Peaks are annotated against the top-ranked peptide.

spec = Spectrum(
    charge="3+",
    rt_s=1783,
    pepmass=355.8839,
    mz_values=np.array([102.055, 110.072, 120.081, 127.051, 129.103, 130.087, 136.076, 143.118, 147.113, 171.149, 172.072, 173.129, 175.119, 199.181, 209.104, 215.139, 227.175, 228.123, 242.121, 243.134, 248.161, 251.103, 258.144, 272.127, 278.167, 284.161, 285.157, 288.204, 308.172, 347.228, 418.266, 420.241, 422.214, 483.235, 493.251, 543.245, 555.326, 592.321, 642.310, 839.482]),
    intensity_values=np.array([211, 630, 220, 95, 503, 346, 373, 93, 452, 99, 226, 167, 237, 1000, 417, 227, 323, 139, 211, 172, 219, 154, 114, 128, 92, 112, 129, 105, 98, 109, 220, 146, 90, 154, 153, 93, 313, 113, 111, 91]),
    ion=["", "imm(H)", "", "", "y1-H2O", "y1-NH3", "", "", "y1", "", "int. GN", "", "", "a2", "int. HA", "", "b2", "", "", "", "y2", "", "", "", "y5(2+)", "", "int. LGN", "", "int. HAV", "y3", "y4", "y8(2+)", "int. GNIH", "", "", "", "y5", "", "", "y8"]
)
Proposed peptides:
#1 LLGNIHAVTK [0.90]
Mods: none | Explained intensity: 61% | Source protein: 2-hydroxyacyl-CoA lyase 1 (HACL1, Q9UJ83) | Precursor neutral mass: 1064.630 Da

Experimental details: Organism: Homo sapiens. Sample details: material: liver tissue; method: LC-MS/MS, Q Exactive HF. These are HCD spectra.